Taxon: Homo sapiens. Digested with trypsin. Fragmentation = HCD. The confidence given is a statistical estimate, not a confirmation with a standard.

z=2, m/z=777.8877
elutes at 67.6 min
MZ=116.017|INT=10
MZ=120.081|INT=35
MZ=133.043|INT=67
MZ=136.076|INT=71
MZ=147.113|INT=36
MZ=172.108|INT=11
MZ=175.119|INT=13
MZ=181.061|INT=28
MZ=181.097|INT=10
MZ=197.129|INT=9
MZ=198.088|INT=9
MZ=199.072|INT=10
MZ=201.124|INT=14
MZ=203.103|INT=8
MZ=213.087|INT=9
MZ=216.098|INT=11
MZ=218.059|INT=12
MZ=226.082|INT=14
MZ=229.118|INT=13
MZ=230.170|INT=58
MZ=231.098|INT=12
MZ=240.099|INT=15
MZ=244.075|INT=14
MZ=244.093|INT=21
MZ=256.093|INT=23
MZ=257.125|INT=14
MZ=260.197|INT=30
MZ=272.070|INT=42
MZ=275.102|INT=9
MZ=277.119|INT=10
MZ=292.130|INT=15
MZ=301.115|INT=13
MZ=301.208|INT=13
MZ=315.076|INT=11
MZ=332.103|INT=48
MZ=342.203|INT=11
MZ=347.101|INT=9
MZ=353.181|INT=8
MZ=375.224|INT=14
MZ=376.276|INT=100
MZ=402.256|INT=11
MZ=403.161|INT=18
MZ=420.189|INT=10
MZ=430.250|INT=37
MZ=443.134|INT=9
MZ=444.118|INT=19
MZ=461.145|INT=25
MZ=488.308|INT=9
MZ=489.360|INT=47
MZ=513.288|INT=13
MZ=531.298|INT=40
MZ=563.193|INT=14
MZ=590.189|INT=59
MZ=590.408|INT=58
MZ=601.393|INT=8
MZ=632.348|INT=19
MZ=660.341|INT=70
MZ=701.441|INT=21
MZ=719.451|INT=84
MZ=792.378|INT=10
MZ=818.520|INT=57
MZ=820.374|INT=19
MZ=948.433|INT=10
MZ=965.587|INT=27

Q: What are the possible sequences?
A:
- (ac)-SC(cam)GNEFVETLK(tmt) (confident)

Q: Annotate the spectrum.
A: 120.081 = immonium F | 133.043 = immonium C(cam) | 230.170 = intact tag | 272.070 = b2-H2O | 301.115 = GNE internal | 332.103 = C(cam)GN internal | 347.101 = b3 | 376.276 = y1 | 443.134 = b4-H2O | 444.118 = b4-NH3 | 461.145 = b4 | 489.360 = y2 | 590.189 = b5 | 590.408 = y3 | 701.441 = y4-H2O | 719.451 = y4 | 818.520 = y5 | 965.587 = y6

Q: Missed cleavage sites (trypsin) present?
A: Count: 0.

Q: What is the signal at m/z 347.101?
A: mz=347.101; ion=b3; description=the first 3 residues (SCG), charge 1+

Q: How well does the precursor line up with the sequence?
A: The calculated m/z is 777.8872, so the error is +0.6 ppm.